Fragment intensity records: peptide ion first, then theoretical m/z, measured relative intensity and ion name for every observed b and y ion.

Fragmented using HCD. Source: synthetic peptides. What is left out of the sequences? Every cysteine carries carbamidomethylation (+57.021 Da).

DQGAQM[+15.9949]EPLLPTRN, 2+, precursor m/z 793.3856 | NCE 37
133.061 15 y_1
244.093 26 b_2
289.162 3 y_2
301.114 34 b_3
372.151 8 b_4
390.210 3 y_3
487.262 100 y_4
500.210 3 b_5
600.346 17 y_5
647.245 2 b_6
713.430 4 y_6
776.288 2 b_7
810.483 61 y_7
939.526 13 y_8
1086.561 5 y_9
1214.620 1 y_10

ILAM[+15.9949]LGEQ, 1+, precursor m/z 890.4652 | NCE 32
147.076 29 y_1
227.175 28 b_2
276.119 5 y_2
298.213 71 b_3
333.140 16 y_3
445.248 100 b_4
446.225 35 y_4
558.332 15 b_5
593.260 13 y_5
615.353 6 b_6
664.297 11 y_6
744.396 11 b_7

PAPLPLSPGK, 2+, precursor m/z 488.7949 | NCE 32
147.113 4 y_1
169.097 34 b_2
204.134 5 y_2
266.150 6 b_3
299.682 18 y_6 2+
301.187 26 y_3
356.224 2 y_7 2+
379.234 4 b_4
388.219 13 y_4
404.750 20 y_8 2+
440.269 3 y_9 2+
501.303 2 y_5
598.356 100 y_6
711.440 8 y_7
808.493 48 y_8
879.530 8 y_9

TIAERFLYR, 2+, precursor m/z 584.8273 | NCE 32
175.119 100 y_1
215.139 49 b_2
286.176 9 b_3
338.182 12 y_2
377.722 63 y_5 2+
415.219 3 b_4
442.243 6 y_6 2+
451.266 7 y_3
477.761 10 y_7 2+
534.303 9 y_8 2+
571.320 13 b_5
598.335 27 y_4
718.388 6 b_6
754.436 3 y_5
831.472 25 b_7
883.478 1 y_6
954.516 7 y_7
994.536 46 b_8

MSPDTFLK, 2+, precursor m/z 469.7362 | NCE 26
147.113 3 y_1
219.080 32 b_2
260.197 2 y_2
360.700 100 y_6 2+
404.216 8 y_7 2+
407.265 2 y_3
508.313 7 y_4
623.340 7 y_5
720.393 96 y_6
807.425 31 y_7

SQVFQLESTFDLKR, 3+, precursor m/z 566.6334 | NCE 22
175.119 1 y_1
216.098 83 b_2
315.166 21 b_3
433.740 2 y_7 2+
462.235 2 b_4
498.261 3 y_8 2+
531.325 1 y_4
554.803 10 y_9 2+
618.833 13 y_10 2+
678.393 1 y_5
692.367 69 y_11 2+
741.901 100 y_12 2+
866.473 3 y_7
995.516 2 y_8
1108.600 1 y_9

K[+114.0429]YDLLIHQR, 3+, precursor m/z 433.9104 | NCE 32
136.074 14 Imm-Y
175.119 12 y_1
220.622 29 y_3 2+
277.164 13 y_4 2+
303.178 26 y_2
333.706 10 y_5 2+
390.248 10 y_6 2+
406.208 3 b_2
440.236 100 y_3
447.761 23 y_7 2+
521.235 7 b_3
529.293 29 y_8 2+
553.320 70 y_4
563.306 2 b_8 2+
634.320 9 b_4
666.405 31 y_5
747.404 5 b_5
779.489 12 y_6
894.516 20 y_7
1057.579 10 y_8

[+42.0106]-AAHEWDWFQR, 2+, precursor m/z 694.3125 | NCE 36
175.119 48 y_1
185.092 9 b_2
303.178 13 y_2
322.151 85 b_3
450.246 15 y_3
451.194 51 b_4
602.270 42 y_8 2+
607.257 2 b_9 2+
636.325 95 y_4
637.789 7 y_9 2+
751.352 35 y_5
752.300 18 b_6
937.432 100 y_6
1066.474 97 y_7
1203.533 12 y_8

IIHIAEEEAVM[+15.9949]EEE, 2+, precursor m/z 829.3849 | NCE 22
148.060 17 y_1
277.103 10 y_2
364.234 8 b_3
477.318 10 b_4
503.764 5 b_9 2+
548.355 10 b_5
553.181 72 y_4
553.298 11 b_10 2+
626.816 36 b_11 2+
652.249 14 y_5
677.398 10 b_6
691.337 57 b_12 2+
723.287 10 y_6
755.858 75 b_13 2+
806.441 16 b_7
852.329 4 y_7
935.483 28 b_8
981.372 4 y_8
1006.520 57 b_9
1105.589 100 b_10
1110.414 3 y_9
1252.624 43 b_11
1381.667 24 b_12

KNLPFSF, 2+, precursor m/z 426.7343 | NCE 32
166.086 100 y_1
243.145 5 b_2
253.118 36 y_2
356.229 20 b_3
453.282 11 b_4
600.350 16 b_5
687.382 5 b_6

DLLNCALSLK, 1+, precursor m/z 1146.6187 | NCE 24
347.229 22 y_3
460.313 41 y_4
531.350 31 y_5
616.276 14 b_5
687.313 54 b_6
691.381 31 y_6
800.397 79 b_7
805.424 39 y_7
887.429 86 b_8
918.508 25 y_8
1000.513 53 b_9
1031.592 100 y_9

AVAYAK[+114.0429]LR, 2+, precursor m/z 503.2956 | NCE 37
171.113 46 b_2
175.119 14 y_1
242.150 13 b_3
288.203 8 y_2
301.193 1 y_4 2+
382.724 4 y_5 2+
530.341 19 y_3
601.378 64 y_4
764.441 50 y_5
835.478 100 y_6
934.547 1 y_7

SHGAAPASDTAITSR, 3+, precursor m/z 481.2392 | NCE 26
175.119 4 y_1
225.098 14 b_2
238.645 5 y_4 2+
261.127 35 b_6 2+
262.151 9 y_2
274.164 2 y_5 2+
282.120 2 b_3
296.646 11 b_7 2+
324.687 5 y_6 2+
340.162 8 b_8 2+
353.157 5 b_4
363.199 60 y_3
397.675 7 b_9 2+
424.194 56 b_5
448.199 24 b_10 2+
476.283 100 y_4
483.717 4 b_11 2+
509.762 2 y_10 2+
521.247 3 b_6
547.320 60 y_5
590.783 2 b_13 2+
592.284 36 b_7
648.367 25 y_6
679.316 10 b_8
763.394 12 y_7
794.343 19 b_9
850.427 8 y_8
895.390 4 b_10
921.464 1 y_9
966.428 8 b_11

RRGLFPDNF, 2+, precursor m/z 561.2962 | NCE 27
166.086 3 y_1
280.129 2 y_2
313.210 1 b_2
421.735 100 b_7 2+
478.757 7 b_8 2+
492.209 7 y_4
630.383 3 b_5
639.277 1 y_5
842.463 1 b_7